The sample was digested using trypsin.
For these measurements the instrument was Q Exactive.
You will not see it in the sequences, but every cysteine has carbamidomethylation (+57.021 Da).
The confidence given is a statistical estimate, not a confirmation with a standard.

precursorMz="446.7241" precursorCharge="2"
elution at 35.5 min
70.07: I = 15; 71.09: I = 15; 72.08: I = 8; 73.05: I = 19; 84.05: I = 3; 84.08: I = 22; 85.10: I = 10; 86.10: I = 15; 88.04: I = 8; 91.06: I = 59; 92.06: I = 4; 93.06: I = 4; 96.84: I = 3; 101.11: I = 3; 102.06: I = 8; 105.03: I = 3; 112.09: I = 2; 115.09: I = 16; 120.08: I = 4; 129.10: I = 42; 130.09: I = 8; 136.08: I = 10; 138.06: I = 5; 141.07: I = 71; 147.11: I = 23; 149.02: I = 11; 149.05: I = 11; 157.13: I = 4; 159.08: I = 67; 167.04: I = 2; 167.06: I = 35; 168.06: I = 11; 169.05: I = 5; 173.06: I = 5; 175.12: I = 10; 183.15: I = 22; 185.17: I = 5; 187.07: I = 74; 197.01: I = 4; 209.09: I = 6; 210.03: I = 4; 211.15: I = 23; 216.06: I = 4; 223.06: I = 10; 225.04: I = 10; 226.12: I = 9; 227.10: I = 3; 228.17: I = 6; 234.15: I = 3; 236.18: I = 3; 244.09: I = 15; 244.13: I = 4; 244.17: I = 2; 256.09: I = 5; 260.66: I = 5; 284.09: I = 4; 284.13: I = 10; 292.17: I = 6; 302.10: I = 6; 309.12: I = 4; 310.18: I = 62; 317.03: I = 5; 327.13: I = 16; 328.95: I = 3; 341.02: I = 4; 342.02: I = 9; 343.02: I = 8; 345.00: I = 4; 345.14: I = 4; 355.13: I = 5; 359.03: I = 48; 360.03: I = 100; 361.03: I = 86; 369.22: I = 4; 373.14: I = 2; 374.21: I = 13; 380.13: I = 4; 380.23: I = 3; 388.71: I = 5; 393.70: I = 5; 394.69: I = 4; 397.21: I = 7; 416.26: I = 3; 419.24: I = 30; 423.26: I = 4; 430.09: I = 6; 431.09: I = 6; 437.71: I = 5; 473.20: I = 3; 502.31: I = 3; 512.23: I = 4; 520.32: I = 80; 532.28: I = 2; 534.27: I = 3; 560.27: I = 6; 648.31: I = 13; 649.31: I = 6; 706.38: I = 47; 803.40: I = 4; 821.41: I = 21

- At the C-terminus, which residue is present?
  Residue: lysine (K).

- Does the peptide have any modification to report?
  The answer is no.

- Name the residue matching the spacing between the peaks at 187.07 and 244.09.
  Observed difference: 57.02. Matching residue: glycine (G). Residue mass: 57.02.

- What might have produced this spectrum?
  ADGEPIYK
Match confidence: 0.99

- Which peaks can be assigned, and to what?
  70.07 (immonium P) | 84.05 (immonium E-18) | 84.08 (immonium K-17) | 86.10 (immonium L/I) | 88.04 (immonium D) | 101.11 (immonium K) | 102.06 (immonium E) | 129.10 (y1-18) | 130.09 (y1-17) | 136.08 (immonium Y) | 147.11 (y1) | 159.08 (a2) | 187.07 (b2) | 244.09 (b3) | 260.66 (y4^2) | 284.09 (internal-DGE-18) | 284.13 (internal-GEP) | 292.17 (y2-18) | 302.10 (internal-DGE) | 310.18 (y2) | 345.14 (a4) | 355.13 (b4-18) | 373.14 (b4) | 374.21 (internal-PIY) | 397.21 (internal-GEPI) | 423.26 (y3) | 502.31 (y4-18) | 520.32 (y4) | 706.38 (y6) | 803.40 (y7-18) | 821.41 (y7)